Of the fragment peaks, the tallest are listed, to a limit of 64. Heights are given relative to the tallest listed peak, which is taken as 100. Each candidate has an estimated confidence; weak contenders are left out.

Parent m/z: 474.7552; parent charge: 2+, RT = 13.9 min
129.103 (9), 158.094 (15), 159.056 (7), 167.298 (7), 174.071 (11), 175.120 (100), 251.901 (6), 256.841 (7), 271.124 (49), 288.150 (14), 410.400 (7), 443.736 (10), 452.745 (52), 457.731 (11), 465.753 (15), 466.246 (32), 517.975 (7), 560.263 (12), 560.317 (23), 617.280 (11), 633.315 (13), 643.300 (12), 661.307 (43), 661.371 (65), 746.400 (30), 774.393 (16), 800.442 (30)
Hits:
1. MRTGNTIR, probability 98%
Theoretical neutral mass: 947.4971 Da
Intensity explained: 76%
Bonds covered: 5 of 7
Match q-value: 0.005
Source protein: Large ribosomal subunit protein eL39 (LOC113508390, A0A7E5X1Z1)
Location: 29-36
Protein's organism: Trichoplusia ni
Ion assignments:
129.103 9 ?
158.094 15 y1-NH3
159.056 7 ?
167.298 7 ?
174.071 11 ?
175.120 100 y1
251.901 6 ?
256.841 7 ?
271.124 49 b2-NH3
288.150 14 b2
410.400 7 ?
443.736 10 ?
452.745 52 ?
457.731 11 ?
465.753 15 precursor-H2O 2+
466.246 32 precursor-NH3 2+
517.975 7 ?
560.263 12 b5
560.317 23 y5
617.280 11 ?
633.315 13 a6
643.300 12 b6-H2O
661.307 43 b6
661.371 65 y6
746.400 30 a7
774.393 16 b7
800.442 30 y7-NH3

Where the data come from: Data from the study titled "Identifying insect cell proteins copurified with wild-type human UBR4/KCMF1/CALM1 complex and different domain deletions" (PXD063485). Organism(s): Trichoplusia ni. The sample: strain: High Five cells; material: purified recombinant human UBR4/KCMF1/CALM1 complex with copurified insect proteins; extract: HisTrap affinity and size-exclusion purification. The enzyme used for digestion was trypsin. Instrument used: Orbitrap Exploris 480. Fragmentation used: HCD.